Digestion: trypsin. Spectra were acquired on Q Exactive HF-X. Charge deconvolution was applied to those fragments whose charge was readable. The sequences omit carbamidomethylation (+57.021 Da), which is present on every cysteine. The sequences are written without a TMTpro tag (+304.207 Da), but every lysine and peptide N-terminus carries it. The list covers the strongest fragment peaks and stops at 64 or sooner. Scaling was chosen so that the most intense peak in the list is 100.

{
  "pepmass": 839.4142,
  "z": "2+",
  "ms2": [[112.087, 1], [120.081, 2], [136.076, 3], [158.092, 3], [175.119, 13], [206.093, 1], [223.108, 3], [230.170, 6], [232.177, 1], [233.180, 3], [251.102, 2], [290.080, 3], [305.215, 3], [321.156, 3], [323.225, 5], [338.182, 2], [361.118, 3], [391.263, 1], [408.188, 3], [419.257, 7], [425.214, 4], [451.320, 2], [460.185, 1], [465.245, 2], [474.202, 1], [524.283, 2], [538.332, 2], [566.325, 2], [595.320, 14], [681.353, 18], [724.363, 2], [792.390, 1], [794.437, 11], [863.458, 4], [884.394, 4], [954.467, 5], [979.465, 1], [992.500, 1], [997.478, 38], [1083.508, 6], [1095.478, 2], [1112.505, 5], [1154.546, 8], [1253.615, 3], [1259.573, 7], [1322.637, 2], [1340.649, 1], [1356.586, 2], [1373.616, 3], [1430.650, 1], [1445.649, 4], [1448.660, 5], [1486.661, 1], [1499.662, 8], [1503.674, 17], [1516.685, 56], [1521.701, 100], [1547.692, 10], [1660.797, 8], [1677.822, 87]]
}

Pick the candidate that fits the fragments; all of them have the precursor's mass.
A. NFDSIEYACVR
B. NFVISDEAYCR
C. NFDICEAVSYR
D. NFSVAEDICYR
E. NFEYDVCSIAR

C
Matched b and y ions by option: 7 for A, 5 for B, 19 for C, 7 for D and 5 for E.

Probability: 99%
What each peak is: 175.119 y1, 338.182 y2, 425.214 y3, 524.283 y4, 595.320 y5, 724.363 y6, 884.394 y7, 997.478 y8, 1112.505 y9, 1259.573 y10, 419.257 b1, 566.325 b2, 681.353 b3, 794.437 b4, 954.467 b5, 1083.508 b6, 1154.546 b7, 1253.615 b8, 1340.649 b9, 158.092 y1-NH3, 321.156 y2-NH3, 408.188 y3-NH3, 979.465 y8-H2O, 1095.478 y9-NH3, 1322.637 b9-H2O, 391.263 a1, 538.332 a2, 1677.822 precursor, 361.118 internal-CEA, 460.185 internal-CEAV, 474.202 internal-ICEA, 112.087 imm(R-NH3), 120.081 imm(F), 136.076 imm(Y), 305.215 cleaved tag